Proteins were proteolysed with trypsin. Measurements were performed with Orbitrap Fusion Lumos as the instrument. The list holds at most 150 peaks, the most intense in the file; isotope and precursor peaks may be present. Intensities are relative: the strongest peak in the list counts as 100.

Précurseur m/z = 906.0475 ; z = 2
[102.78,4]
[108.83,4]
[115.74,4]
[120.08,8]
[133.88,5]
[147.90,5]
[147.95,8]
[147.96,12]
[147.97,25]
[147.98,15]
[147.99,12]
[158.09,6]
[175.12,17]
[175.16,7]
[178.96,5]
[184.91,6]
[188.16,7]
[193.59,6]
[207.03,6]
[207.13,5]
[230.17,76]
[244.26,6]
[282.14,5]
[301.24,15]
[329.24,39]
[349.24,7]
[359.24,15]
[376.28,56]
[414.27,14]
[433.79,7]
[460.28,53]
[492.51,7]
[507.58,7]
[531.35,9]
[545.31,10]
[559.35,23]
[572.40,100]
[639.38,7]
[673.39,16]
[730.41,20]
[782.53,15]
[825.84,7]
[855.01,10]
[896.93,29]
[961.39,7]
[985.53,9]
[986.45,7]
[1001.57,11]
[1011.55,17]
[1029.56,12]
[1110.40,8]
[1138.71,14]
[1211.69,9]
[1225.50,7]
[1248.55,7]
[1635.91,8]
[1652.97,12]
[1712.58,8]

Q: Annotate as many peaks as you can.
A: [(230.17, "tag ion"), (301.24, "a1"), (329.24, "b1"), (376.28, "y1"), (460.28, "b2"), (531.35, "a3"), (559.35, "b3"), (572.40, "y3"), (673.39, "b4"), (730.41, "b5"), (782.53, "y5"), (1001.57, "a8"), (1011.55, "b8-H2O"), (1029.56, "b8"), (1138.71, "y9")]

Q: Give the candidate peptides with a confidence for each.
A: [+229.1629]-VMVNGPTTPIPVK[+229.1629] [0.99]

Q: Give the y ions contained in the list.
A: y1, y3, y5 and y9.

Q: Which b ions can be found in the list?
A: b1, b2, b3, b4, b5 and b8.

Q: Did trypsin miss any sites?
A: No.